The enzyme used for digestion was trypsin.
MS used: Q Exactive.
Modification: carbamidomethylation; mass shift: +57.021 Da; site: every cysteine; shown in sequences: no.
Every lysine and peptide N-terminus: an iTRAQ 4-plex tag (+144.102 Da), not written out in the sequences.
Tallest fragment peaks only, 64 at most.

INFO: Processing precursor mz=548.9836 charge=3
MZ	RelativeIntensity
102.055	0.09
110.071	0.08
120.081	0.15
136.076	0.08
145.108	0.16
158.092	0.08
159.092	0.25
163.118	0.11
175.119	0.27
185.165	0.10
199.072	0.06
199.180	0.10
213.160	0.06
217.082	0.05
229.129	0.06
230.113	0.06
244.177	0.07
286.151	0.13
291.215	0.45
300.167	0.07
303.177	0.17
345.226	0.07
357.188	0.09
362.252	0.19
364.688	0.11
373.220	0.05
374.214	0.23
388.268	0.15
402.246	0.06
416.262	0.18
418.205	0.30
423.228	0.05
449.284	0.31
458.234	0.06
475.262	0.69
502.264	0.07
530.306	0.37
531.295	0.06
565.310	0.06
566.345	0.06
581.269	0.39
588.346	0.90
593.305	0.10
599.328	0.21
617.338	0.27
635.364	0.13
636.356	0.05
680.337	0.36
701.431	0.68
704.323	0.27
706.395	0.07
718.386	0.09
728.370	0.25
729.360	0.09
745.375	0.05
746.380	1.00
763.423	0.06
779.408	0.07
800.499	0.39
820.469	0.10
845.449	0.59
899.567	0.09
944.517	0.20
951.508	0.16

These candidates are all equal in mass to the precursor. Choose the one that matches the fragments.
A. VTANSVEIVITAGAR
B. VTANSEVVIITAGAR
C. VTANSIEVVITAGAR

Best fit: B
Matches (b and y ions) = 12 for A, 16 for B and 10 for C.

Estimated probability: 99%
Peak labels: E immonium at 102.055, tag ion at 145.108, y1-NH3 at 158.092, y1 at 175.119, internal VI-CO at 185.165, internal SE-H2O at 199.072, internal VI at 213.160, internal SE at 217.082, y2-NH3 at 229.129, internal TAG at 230.113, b1 at 244.177, y3-NH3 at 286.151, y3 at 303.177, b2 at 345.226, y4-NH3 at 357.188, y4 at 374.214, a3 at 388.268, b3 at 416.262, y5-NH3 at 458.234, y5 at 475.262, b4 at 530.306, y6 at 588.346, b5-H2O at 599.328, b5 at 617.338, y7 at 701.431, a6 at 718.386, b6-H2O at 728.370, b6-NH3 at 729.360, b6 at 746.380, y8 at 800.499, b7 at 845.449, y9 at 899.567, b8 at 944.517